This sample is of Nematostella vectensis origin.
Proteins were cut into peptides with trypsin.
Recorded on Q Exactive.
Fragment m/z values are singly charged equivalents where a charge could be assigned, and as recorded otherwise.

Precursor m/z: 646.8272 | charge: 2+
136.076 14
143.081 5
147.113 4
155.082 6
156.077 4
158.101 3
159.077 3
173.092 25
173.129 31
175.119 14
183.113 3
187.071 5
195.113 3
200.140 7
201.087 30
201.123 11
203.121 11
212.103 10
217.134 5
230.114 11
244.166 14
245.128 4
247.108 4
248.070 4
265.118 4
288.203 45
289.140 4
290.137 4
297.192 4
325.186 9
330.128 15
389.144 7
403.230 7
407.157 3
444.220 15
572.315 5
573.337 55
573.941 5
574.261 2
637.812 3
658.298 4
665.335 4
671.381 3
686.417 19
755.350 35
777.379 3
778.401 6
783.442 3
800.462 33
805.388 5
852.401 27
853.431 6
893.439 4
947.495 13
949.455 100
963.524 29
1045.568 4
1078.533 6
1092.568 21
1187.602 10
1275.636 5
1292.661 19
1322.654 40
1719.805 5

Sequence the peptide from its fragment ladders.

The precursor, m/z 646.8272 with charge state 2+, has neutral mass 1291.640 Da.

y series (read from the C-terminus; start 19.018, water plus a proton):
y1 175.119: +156.101 = R
y2 288.203: +113.084 = L/I
y3 403.230: +115.027 = D
y5 573.337: +170.107 = a gap consistent with A + V, or G + L/I
y6 686.417: +113.080 = L/I
y7 800.462: +114.045 = N
y8 963.524: +163.062 = Y
y9 1092.568: +129.044 = E
From: last y ion; to: whole peptide (MH+); difference: 200.08 = a gap consistent with A + E

Starting from a proton (1.007), the b series reads from the N-terminus:
b2 201.087: +200.080 = a gap consistent with A + E
b3 330.128: +129.041 = E

Combined: [200.080]EYNL[170.107]DLR. These steps give only the mass of each gap. L = Leu or Ile.

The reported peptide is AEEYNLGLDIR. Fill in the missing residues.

Gap 200.080 -> AE (200.080)
Gap 170.107 -> GL (170.106)
The whole peptide comes to 1291.641 Da, against 1291.640 measured.

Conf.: high
Labelled peaks: y_1+ = 175.119, y_2+ = 288.203, y_3+ = 403.230, y_5+ = 573.337, y_6+ = 686.417, y_7+ = 800.462, y_8+ = 963.524, y_9+ = 1092.568, b_2+ = 201.087, b_3+ = 330.128, y_7-NH3+ = 783.442, a_2+ = 173.092, EYN-H2O internal = 389.144, EYN internal = 407.157, Y immonium = 136.076